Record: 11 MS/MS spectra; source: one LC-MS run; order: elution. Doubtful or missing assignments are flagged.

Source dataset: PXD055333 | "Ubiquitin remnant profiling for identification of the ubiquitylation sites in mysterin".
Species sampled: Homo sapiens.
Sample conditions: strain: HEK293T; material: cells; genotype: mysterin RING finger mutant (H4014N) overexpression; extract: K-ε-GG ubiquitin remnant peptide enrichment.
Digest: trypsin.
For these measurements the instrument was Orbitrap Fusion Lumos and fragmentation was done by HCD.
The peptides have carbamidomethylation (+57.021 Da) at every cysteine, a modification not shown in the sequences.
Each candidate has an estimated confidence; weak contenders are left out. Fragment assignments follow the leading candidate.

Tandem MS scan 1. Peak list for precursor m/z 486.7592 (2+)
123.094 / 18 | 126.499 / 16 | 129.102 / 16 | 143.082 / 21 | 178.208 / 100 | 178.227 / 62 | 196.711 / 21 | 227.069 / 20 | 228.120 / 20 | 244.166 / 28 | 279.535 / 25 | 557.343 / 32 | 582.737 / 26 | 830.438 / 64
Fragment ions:
- 244.166: y2
- 557.343: y4
- 830.438: y7
- 143.082: b2
- 129.102: y1-H2O
Peptide: AASGEAK[+114.0429]PK - highly likely
PTMs: a diglycine remnant of ubiquitin on K7 | Elemental formula: C40H69N13O15 | Precursor error: +0.2 ppm | Explained intensity: 34% | Order not shown by the fragments: S3-E5, A6-K7, P8-K9

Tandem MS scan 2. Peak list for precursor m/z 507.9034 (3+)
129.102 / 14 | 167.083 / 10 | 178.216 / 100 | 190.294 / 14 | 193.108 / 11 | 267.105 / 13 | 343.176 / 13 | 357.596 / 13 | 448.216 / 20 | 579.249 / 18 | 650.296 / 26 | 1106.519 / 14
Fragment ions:
- 448.216: y4
- 579.249: y5
- 650.296: y6
Peptide: ATEQEK[+114.0429]AAMDSAR - highly likely
PTMs: a diglycine remnant of ubiquitin on K6 | Elemental formula: C59H100N20O25S | Precursor error: -0.4 ppm | Explained intensity: 24% | Organism: Homo sapiens | Order not shown by the fragments: A1-A7, D10-R13

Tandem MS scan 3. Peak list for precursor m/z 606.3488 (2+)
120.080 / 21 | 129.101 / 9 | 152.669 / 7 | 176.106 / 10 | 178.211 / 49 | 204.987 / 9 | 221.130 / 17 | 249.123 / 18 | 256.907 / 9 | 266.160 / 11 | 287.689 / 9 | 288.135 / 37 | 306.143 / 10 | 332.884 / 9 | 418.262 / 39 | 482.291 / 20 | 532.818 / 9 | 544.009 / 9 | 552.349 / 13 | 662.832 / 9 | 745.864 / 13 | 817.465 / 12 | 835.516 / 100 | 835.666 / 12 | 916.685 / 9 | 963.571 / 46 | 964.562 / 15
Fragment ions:
- 835.516: y6
- 418.262: y6²⁺
- 963.571: y8
- 482.291: y8²⁺
- 532.818: y9²⁺
- 249.123: b2
- 306.143: b3
- 129.101: y1-H2O
- 266.160: y2-H2O
- 288.135: b3-H2O
- 221.130: a2
- 552.349: PLK[+114.0429]V internal
- 120.080: immonium F
Peptide: FTGAPLK[+114.0429]VHK - highly likely
PTMs: a diglycine remnant of ubiquitin on K7 | Elemental formula: C56H90N16O14 | Precursor error: +0.7 ppm | Explained intensity: 66% | Organism: Homo sapiens | Order not shown by the fragments: P5-K10

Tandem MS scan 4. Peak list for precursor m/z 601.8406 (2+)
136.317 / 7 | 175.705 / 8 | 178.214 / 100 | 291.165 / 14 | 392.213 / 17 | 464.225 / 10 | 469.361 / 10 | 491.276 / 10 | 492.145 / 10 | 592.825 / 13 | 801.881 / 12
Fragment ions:
- 291.165: y3
- 392.213: y4
- 491.276: y5
- 592.825: precursor-H2O²⁺
Peptide: EK[+114.0429]NLLVTSGK - highly likely
PTMs: a diglycine remnant of ubiquitin on K2 | Elemental formula: C51H91N15O18 | Precursor error: -0.0 ppm | Explained intensity: 25% | Organism: Homo sapiens | Order not shown by the fragments: E1-L5, S8-K10

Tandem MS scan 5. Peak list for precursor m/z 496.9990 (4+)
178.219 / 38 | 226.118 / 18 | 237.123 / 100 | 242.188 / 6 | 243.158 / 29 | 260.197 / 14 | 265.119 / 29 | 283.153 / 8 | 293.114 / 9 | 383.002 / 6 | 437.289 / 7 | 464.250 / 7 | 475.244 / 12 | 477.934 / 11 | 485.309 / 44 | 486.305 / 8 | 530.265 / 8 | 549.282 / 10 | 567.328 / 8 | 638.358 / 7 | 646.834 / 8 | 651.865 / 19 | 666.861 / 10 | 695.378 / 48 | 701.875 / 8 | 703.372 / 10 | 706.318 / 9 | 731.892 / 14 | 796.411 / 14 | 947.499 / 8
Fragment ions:
- 260.197: y2
- 485.309: y4
- 243.158: y4²⁺
- 646.834: y10²⁺
- 731.892: y12²⁺
- 796.411: y13²⁺
- 265.119: b2
- 242.188: y2-H2O
- 237.123: a2
- 226.118: PQ internal
- 293.114: YE internal
Peptide: TYEEGLK[+114.0429]HEANNPQLK - highly likely
PTMs: a diglycine remnant of ubiquitin on K7 | Elemental formula: C85H133N25O30 | Precursor error: +0.9 ppm | Explained intensity: 54% | Organism: Homo sapiens | Order not shown by the fragments: T1-Y2, G5-L6, K7-N12, P13-Q14, L15-K16

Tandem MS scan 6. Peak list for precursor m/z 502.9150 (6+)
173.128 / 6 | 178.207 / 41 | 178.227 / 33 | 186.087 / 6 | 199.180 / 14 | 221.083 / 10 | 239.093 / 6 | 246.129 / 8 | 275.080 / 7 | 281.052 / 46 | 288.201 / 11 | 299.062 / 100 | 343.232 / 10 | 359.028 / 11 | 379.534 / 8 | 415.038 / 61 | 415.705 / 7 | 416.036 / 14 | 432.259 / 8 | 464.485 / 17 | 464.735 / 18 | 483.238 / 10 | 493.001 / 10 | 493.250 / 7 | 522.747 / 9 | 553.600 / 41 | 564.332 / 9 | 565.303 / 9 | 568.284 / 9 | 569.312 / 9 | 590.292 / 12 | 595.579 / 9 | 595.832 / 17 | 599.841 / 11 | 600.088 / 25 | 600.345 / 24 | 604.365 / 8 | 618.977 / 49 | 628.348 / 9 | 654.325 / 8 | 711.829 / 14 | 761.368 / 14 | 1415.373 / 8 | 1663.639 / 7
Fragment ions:
- 432.259: y4
- 569.312: y5
- 568.284: y10²⁺
- 654.325: y12²⁺
- 711.829: y13²⁺
- 761.368: y14²⁺
- 553.600: y15³⁺
- 618.977: y17³⁺
- 186.087: b2
Peptide: ANK[+114.0429]SQECLIPVHVDGDGHCLVHAVSR - highly likely
PTMs: a diglycine remnant of ubiquitin on K3 | Elemental formula: C125H202N42O41S2 | Precursor error: +0.3 ppm | Explained intensity: 21% | Organism: Homo sapiens | Order not shown by the fragments: A1-N2, K3-I9, P10-V11, G15-D16, G17-V21, A23-R26

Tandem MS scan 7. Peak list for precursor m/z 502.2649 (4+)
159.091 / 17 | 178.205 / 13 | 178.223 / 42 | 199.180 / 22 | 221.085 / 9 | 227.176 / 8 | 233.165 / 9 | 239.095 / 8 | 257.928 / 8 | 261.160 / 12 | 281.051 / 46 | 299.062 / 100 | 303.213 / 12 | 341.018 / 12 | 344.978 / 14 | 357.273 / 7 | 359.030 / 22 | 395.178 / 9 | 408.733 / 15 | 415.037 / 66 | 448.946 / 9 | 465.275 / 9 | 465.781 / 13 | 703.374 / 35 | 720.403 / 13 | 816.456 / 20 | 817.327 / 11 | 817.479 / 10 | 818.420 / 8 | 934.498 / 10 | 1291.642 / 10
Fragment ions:
- 303.213: y2
- 703.374: y6
- 816.456: y7
- 408.733: y7²⁺
- 465.275: y8²⁺
- 159.091: immonium W
Peptide: SK[+114.0429]DEGWFLILGEVDKR - highly likely
PTMs: a diglycine remnant of ubiquitin on K2 | Elemental formula: C90H140N24O28 | Precursor error: +1.8 ppm | Explained intensity: 18% | Organism: Homo sapiens | Order not shown by the fragments: S1-L8, G11-D14, K15-R16

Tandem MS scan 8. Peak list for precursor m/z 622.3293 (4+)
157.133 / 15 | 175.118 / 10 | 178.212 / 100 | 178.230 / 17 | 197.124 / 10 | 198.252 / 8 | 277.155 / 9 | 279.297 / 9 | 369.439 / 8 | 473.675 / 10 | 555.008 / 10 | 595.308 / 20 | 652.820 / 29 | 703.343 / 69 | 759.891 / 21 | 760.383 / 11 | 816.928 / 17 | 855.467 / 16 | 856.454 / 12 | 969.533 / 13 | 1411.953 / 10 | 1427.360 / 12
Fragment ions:
- 175.118: y1
- 595.308: y10²⁺
- 652.820: y11²⁺
- 703.343: y12²⁺
- 759.891: y13²⁺
- 855.467: b7
- 157.133: a2
Peptide: ALEK[+114.0429]GIEILTDMSRPVELSDR - highly likely
PTMs: a diglycine remnant of ubiquitin on K4 | Elemental formula: C105H180N30O37S | Precursor error: +1.4 ppm | Explained intensity: 42% | Organism: Homo sapiens | Order not shown by the fragments: A1-E7, M12-D20

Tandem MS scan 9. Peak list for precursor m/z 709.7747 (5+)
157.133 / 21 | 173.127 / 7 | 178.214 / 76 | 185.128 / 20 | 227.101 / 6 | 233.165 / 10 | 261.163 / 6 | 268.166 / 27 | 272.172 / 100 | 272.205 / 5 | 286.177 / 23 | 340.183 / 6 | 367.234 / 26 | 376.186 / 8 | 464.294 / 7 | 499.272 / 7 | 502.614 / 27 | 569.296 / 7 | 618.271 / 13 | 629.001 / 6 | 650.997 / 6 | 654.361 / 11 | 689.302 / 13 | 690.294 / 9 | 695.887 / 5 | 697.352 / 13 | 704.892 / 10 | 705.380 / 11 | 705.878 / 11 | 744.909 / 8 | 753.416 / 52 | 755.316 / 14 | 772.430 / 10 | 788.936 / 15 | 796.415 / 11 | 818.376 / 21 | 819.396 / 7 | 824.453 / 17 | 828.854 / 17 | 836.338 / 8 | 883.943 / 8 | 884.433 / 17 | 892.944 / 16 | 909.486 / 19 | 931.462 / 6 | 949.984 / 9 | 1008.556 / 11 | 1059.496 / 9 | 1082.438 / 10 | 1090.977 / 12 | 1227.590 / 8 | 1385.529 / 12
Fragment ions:
- 772.430: y6
- 909.486: y7
- 1008.556: y8
- 654.361: y10²⁺
- 704.892: y11²⁺
- 753.416: y12²⁺
- 502.614: y12³⁺
- 788.936: y13²⁺
- 824.453: y14²⁺
- 261.163: b2
- 376.186: b3
- 892.944: b14²⁺
- 695.887: y11-H2O²⁺
- 744.909: y12-NH3²⁺
- 697.352: b6-NH3
- 883.943: b14-H2O²⁺
- 884.433: b14-NH3²⁺
- 233.165: a2
Peptide: LFDPQLK[+114.0429]EKPEEESLAAPTWLVHLQQVER - about even; or LFDPQLKEK[+114.0429]PEEESLAAPTWLVHLQQVER - about even
The fragments leave the site open.
Organism: Homo sapiens

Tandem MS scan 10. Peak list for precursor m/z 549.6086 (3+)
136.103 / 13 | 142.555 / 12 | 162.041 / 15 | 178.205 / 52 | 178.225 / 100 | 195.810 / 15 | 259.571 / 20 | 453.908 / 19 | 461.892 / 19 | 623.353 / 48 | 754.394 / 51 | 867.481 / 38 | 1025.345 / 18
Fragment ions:
- 623.353: y4
- 754.394: y5
- 867.481: y6
Peptide: MMEFLQLMSK[+114.0429]FK - more likely than not; or MMEFLQLMSKFK[+114.0429] - less likely
The fragments leave the site open.
Organism: Homo sapiens

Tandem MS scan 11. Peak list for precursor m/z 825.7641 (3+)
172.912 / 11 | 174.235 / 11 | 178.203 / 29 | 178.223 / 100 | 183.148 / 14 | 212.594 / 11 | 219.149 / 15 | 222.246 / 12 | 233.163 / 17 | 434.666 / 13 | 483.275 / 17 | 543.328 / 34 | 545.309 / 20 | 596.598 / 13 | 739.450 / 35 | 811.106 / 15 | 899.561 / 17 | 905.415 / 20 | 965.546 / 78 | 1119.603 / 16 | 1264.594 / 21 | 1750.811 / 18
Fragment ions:
- 543.328: y4
- 739.450: y6
- 965.546: y8
- 483.275: y8²⁺
- 219.149: a2
- 905.415: PK[+114.0429]WTYD internal
Peptide: VFPK[+114.0429]WTYDPYVPEPVPWLK - about even